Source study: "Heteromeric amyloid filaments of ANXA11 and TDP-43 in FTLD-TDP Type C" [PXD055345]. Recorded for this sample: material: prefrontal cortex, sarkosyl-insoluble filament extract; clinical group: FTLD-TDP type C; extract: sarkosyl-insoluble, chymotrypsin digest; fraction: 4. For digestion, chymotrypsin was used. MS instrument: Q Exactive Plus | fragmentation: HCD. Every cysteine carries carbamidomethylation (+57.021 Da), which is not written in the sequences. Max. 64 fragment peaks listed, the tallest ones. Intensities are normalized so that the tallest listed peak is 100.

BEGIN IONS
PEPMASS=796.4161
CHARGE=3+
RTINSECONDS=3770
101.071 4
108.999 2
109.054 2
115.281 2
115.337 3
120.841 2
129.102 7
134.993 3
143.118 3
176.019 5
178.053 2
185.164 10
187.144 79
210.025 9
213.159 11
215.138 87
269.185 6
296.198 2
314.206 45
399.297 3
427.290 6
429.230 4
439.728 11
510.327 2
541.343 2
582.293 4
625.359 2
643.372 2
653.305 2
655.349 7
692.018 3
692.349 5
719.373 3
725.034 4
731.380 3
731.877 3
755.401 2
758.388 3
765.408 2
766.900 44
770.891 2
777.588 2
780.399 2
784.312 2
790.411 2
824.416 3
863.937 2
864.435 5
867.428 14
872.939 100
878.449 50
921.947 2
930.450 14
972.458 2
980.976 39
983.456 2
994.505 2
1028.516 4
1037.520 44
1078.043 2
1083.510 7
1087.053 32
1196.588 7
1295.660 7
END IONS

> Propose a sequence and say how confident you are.
TLVLTDPDAPSRKDPKYREW
Confidence in the match: almost certain
Not ruled out: none found

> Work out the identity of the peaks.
{"185.164": "int(LV-CO)", "187.144": "a2", "213.159": "int(LV)", "215.138": "b2", "296.198": "b3-H2O", "314.206": "b3", "399.297": "a4", "427.290": "b4", "429.230": "int(VLTD)", "439.728": "y6^2+", "510.327": "b5-H2O", "625.359": "b6-H2O", "653.305": "y4", "692.018": "y17^3+", "692.349": "y17^3+ isotope", "725.034": "y18^3+", "731.380": "y11^2+", "731.877": "y11^2+ isotope", "755.401": "b14^2+", "758.388": "y12-NH3^2+", "766.900": "y12^2+", "790.411": "p-H2O^3+", "824.416": "y13^2+", "863.937": "y14-H2O^2+", "872.939": "y14^2+", "878.449": "y6", "921.947": "y15-NH3^2+", "930.450": "y15^2+", "972.458": "y16-NH3^2+", "980.976": "y16^2+", "1028.516": "y17-H2O^2+", "1037.520": "y17^2+", "1078.043": "y18-H2O^2+", "1087.053": "y18^2+"}